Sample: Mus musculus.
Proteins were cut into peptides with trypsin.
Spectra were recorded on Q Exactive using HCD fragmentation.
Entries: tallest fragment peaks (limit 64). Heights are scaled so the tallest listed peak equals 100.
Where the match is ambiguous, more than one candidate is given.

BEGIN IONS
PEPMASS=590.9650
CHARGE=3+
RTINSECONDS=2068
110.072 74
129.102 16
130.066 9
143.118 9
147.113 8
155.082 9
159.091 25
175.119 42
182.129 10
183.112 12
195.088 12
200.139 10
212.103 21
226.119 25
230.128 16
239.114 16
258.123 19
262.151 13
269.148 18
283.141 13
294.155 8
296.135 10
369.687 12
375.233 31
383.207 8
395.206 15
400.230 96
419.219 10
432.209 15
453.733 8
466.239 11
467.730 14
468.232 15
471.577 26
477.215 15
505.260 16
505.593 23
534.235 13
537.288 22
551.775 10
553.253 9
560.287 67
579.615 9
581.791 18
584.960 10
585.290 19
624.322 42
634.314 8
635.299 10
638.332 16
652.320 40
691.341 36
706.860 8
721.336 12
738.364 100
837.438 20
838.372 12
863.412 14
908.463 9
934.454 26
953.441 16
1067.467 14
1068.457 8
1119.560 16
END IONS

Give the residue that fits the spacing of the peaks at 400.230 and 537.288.
The gap equals 137.058 and corresponds to histidine (H), which has a residue mass of 137.059.

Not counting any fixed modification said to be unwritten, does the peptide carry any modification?
Negative.

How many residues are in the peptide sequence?
A total of 16 residues.

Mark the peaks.
Imm-H 110.072
Imm-W 159.091
y1 175.119
int. HG 195.088
int. PN 212.103
int. PQ 226.119
a2 230.128
int. TH 239.114
b2 258.123
y4(2+) 269.148
int. PNA 283.141
int. HGV 294.155
int. THG 296.135
y6(2+) 369.687
y3-17 383.207
int. THGV 395.206
y3 400.230
y7(2+) 419.219
b8(2+) 432.209
b9(2+) 467.730
b9(2+) M+1 468.232
y13(3+) 471.577
y14(3+) 505.260
y14(3+) M+1 505.593
y4 537.288
y10-17(2+) 551.775
b5 553.253
y10(2+) 560.287
p-18(3+) 584.960
p-17(3+) 585.290
y5 624.322
b6-18 634.314
y12(2+) 638.332
b6 652.320
y13(2+) 706.860
y6-17 721.336
y6 738.364
y7 837.438
b8 863.412
y8 908.463
b9 934.454
y10 1119.560

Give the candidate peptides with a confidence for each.
WATHGVPNAVNSHPQR (prob. 0.98)